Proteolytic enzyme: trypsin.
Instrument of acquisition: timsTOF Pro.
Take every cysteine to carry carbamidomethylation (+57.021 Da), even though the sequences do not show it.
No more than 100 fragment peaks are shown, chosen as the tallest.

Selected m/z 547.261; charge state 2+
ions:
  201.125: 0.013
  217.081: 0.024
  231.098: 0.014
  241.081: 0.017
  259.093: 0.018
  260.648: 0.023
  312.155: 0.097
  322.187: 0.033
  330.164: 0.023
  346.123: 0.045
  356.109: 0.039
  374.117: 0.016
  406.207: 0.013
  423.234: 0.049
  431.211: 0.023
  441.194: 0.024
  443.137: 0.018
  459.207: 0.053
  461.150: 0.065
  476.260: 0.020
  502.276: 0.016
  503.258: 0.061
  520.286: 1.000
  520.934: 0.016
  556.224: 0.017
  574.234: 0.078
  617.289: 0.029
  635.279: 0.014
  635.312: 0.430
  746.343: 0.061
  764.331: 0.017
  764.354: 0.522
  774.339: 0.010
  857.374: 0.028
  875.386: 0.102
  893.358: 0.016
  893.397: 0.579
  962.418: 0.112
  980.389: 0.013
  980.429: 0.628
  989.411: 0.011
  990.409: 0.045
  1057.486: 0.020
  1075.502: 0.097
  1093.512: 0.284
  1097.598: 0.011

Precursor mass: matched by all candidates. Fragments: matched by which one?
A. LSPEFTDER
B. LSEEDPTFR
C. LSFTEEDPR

Chosen: B (LSEEDPTFR).

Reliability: confident
Fragment ions:
y2 322.187
y3 423.234
y4 520.286
y4(2+) 260.648
y5 635.312
y6 764.354
y7 893.397
y8 980.429
b2 201.125
b3 330.164
b4 459.207
b5 574.234
y3-17 406.207
y4-18 502.276
y4-17 503.258
y6-18 746.343
y7-18 875.386
y8-18 962.418
b3-18 312.155
b4-18 441.194
b5-18 556.224
a4 431.211
prec 1093.512
internal-SE 217.081
internal-EE-28 231.098
internal-EE-18 241.081
internal-EE 259.093
internal-SEE 346.123
internal-EED-18 356.109
internal-EED 374.117
internal-SEED 461.150